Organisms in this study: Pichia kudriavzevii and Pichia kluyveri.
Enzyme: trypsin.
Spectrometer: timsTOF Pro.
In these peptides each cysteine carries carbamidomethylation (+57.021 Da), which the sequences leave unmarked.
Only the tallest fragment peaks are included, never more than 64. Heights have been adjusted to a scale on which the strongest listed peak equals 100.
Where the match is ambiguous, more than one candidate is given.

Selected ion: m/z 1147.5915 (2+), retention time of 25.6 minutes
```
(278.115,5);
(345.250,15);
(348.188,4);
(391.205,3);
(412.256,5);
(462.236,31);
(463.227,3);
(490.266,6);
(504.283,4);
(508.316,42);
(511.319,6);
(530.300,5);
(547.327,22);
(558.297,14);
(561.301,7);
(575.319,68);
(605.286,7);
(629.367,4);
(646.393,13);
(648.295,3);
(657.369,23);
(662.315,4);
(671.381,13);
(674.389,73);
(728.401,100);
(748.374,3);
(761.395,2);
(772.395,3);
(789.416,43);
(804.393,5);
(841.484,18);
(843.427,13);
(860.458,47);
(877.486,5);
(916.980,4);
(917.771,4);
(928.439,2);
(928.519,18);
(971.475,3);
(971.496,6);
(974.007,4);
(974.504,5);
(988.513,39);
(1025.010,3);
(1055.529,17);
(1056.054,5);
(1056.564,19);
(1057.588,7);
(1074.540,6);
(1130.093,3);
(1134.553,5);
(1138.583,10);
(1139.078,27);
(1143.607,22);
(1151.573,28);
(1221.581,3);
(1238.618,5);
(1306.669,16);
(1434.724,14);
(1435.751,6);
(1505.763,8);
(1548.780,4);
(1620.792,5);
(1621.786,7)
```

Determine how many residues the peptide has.
20 amino acid residues.

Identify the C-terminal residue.
Lysine, i.e. K.

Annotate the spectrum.
y(3) 345.250, y(4) 508.316, y(5) 671.381, y(6) 728.401, y(7) 841.484, y(8) 928.519, y(9) 1056.564, y(10) 1143.607, y(11) 1306.669, y(12) 1434.724, y(13) 1505.763, y(14) 1620.792, y(16)++ 916.980, y(17)++ 974.007, y(18)++ 1055.529, b(3) 348.188, b(4) 462.236, b(5) 575.319, b(6) 674.389, b(7) 789.416, b(8) 860.458, b(9) 988.513, b(10) 1151.573, b(11) 1238.618, b(5)-NH3 558.297, b(6)-NH3 657.369, b(7)-NH3 772.395, b(8)-NH3 843.427, b(9)-NH3 971.475, b(10)-NH3 1134.553, b(11)-NH3 1221.581, b(14)-H2O 1548.780, a(5) 547.327, a(6) 646.393, p-H2O++ 1138.583, p-NH3++ 1139.078, internal YN 278.115, internal YNLV 490.266, internal IYNL 504.283, y(17)++ iso1 974.504, y(14) iso1 1621.786

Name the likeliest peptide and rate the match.
AIYNLVDAQYSQSIGYYVVK [firm, 99%]

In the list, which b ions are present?
b3, b4, b5, b6, b7, b8, b9, b10 and b11.